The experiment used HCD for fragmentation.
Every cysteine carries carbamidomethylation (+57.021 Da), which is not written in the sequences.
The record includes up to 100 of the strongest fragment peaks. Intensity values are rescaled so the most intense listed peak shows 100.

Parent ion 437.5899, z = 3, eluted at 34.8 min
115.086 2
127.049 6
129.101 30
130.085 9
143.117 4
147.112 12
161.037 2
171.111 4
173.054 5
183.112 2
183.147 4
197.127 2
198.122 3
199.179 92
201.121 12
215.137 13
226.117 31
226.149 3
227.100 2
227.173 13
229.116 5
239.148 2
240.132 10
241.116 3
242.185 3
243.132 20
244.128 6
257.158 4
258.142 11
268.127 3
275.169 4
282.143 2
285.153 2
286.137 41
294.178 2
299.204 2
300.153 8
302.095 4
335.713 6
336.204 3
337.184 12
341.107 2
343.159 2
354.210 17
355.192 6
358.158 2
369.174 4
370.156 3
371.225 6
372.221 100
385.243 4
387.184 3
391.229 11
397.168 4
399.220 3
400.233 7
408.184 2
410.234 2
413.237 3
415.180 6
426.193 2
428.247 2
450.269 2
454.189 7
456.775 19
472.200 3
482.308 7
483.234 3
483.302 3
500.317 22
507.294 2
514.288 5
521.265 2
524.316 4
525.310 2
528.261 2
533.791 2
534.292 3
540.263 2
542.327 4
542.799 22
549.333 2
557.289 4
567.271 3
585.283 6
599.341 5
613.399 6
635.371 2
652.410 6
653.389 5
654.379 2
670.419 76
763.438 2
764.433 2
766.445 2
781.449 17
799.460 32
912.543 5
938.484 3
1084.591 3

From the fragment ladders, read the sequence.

Neutral mass 1309.748 Da (precursor m/z 437.5899, 3+).

y ions, from the C-terminus, starting at water plus a proton (19.018):
y1 147.112: +128.094 = K
y2 275.169: +128.057 = Q
y3 372.221: +97.052 = P
y4 500.317: +128.096 = K
y5 613.399: +113.082 = L/I
y6 670.419: +57.020 = G
y7 799.460: +129.041 = E
y8 912.543: +113.083 = L/I
y10 1084.591: +172.048 = a gap consistent with D + G
From the last y ion to the intact peptide (MH+): 226.16 = maybe L/I + L/I

For the b series, read from the N-terminus and start from a proton (1.007):
b2 227.173: +226.166 = maybe L/I + L/I
b4 399.220: +172.047 = a gap consistent with D + G

Putting the steps together: <gap 226.166><gap 172.047>LEGLKPQK. This is not a full sequence. Each L may be isoleucine.

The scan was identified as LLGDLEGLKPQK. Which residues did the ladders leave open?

LL accounts for the 226.166 gap (calc. 226.168).
GD accounts for the 172.047 gap (calc. 172.048).
The peptide's calculated mass is 1309.761 Da.

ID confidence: firm, 99%
Annotation: y_1-H2O (129.101); y_1-NH3 (130.085); internal LG-CO (143.117); y_1 (147.112); internal LG (171.111); internal GD (173.054); internal PQ-CO (198.122); a_2 (199.179); internal DL-CO (201.121); internal LE-CO (215.137); internal PQ (226.117); b_2 (227.173); internal DL (229.116); internal LK (242.185); internal LE (243.132); y_2-H2O (257.158); y_2-NH3 (258.142); y_2 (275.169); internal LEG-H2O (282.143); internal LGD (286.137); internal GLK (299.204); internal LEG (300.153); y_6(2+) (335.713); y_3-H2O (354.210); y_3-NH3 (355.192); internal DLE (358.158); a_4 (371.225); y_3 (372.221); y_7-H2O(2+) (391.229); b_4 (399.220); y_7(2+) (400.233); internal LEGL (413.237); internal GDLE (415.180); internal EGLK (428.247); y_8(2+) (456.775); y_4-H2O (482.308); y_4 (500.317); y_9(2+) (514.288); y_10-H2O(2+) (533.791); y_10(2+) (542.799); y_11(2+) (599.341); y_5 (613.399); y_6-NH3 (653.389); y_6 (670.419); y_7-H2O (781.449); y_7 (799.460); y_8 (912.543); y_10 (1084.591)